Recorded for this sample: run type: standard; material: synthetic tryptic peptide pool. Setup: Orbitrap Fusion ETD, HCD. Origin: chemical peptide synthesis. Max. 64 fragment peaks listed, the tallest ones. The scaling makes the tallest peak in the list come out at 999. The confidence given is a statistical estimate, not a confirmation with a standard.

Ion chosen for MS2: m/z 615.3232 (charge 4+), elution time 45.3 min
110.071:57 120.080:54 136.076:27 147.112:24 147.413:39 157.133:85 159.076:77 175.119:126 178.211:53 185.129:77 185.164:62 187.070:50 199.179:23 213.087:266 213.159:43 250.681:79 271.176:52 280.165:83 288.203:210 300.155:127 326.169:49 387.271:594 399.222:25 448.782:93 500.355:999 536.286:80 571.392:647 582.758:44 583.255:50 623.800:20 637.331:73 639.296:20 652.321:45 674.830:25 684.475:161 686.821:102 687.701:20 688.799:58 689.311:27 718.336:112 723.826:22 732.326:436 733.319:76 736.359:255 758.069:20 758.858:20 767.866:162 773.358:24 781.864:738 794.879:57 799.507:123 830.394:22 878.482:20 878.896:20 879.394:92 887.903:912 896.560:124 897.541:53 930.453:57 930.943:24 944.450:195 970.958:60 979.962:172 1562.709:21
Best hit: DAIVHTLQAC[+57.0215]HGC[+57.0215]VPDLALVLR
ID confidence: near certain, 99%
PTMs: carbamidomethylation on C10 and carbamidomethylation on C13
Calculated monoisotopic mass: 2457.2621 Da
Precursor mass error: +0.7 ppm
Intensity explained: 83%
Order not fixed by the main ion series: D1-A2, L7-Q8, A9-H11
Labelled peaks: immonium H (110.07) | internal AI-CO (157.13) | a2 (159.08) | y1 (175.12) | internal AI (185.13) | internal IV-CO (185.16) | b2 (187.07) | internal PD (213.09) | internal IV (213.16) | y4^2+ (250.68) | y2-NH3 (271.18) | y2 (288.20) | b3 (300.16) | internal PDL (326.17) | y3 (387.27) | b4 (399.22) | y8^2+ (448.78) | y4 (500.36) | b5 (536.29) | y5 (571.39) | b11^2+ (623.80) | b6 (637.33) | b12^2+ (652.32) | y6 (684.48) | b13-NH3^2+ (723.83) | b13^2+ (732.33) | y20^3+ (758.07) | b14-NH3^2+ (773.36) | b14^2+ (781.86) | y7 (799.51) | b15^2+ (830.39) | b8 (878.48) | b16-H2O^2+ (878.90) | b16-NH3^2+ (879.39) | b16^2+ (887.90) | y8 (896.56) | b17^2+ (944.45) | b18-H2O^2+ (970.96) | b18^2+ (979.96) | b14 (1562.71)